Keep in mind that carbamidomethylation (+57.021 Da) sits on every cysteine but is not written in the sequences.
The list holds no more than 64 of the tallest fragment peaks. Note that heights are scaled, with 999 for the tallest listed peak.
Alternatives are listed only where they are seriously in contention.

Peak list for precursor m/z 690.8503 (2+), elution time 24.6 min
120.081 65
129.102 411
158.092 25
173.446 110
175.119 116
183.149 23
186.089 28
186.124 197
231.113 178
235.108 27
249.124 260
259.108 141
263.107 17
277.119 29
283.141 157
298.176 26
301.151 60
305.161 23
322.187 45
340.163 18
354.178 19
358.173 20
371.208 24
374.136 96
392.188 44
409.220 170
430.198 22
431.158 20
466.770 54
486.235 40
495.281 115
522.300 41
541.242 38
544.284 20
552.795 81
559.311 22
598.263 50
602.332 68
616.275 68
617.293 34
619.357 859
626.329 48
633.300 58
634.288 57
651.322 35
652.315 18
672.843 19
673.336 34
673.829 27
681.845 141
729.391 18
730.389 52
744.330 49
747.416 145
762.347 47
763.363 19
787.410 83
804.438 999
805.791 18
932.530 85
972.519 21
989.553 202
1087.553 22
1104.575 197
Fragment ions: 175.119 = y1 +R; 322.187 = y2 +F; 409.220 = y3 +S; 522.300 = y4 +I; 619.357 = y5 +P; 747.416 = y6 +Q; 804.438 = y7 +G; 932.530 = y8 +K; 466.770 = y8++; 989.553 = y9 +G; 495.281 = y9++; 1104.575 = y10 +D; 552.795 = y10++; 626.329 = y11++ +F; 277.119 = b2 +EF; 634.288 = b6; 762.347 = b7 +Q; 430.198 = b8++ +P; 158.092 = y1-NH3; 305.161 = y2-NH3; 602.332 = y5-NH3; 730.389 = y6-NH3; 787.410 = y7-NH3; 972.519 = y9-NH3; 1087.553 = y10-NH3; 544.284 = y10-NH3++; 259.108 = b2-H2O; 374.136 = b3-H2O; 431.158 = b4-H2O; 616.275 = b6-H2O; 744.330 = b7-H2O; 249.124 = a2; 681.845 = prec-H2O++; 186.089 = int. GQ; 186.124 = int. GK; 235.108 = int. SF; 283.141 = int. GQP; 298.176 = int. PIS; 301.151 = int. DGK; 358.173 = int. DGKG; 120.081 = imm(F)
Top hit: EFDGKGQPISFR
Confidence: 99%
Next best: none close
Chemical formula: C62H93N17O19
Theoretical neutral mass: 1379.6834 Da
Error: +1.9 ppm
Intensity explained: 80%
Bond coverage: 11 of 11
Source protein: Glutamate dehydrogenase (gluD, D5RE87)
Species: Fusobacterium nucleatum
Precursor neutral mass: 1379.686 Da
Residues whose order the peaks leave open: none

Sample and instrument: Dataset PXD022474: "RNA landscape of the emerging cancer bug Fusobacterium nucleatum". The biological source of the sample is Fusobacterium nucleatum subsp. nucleatum ATCC 23726. Cleaved with trypsin. Fragmentation: HCD; instrument: Orbitrap Fusion.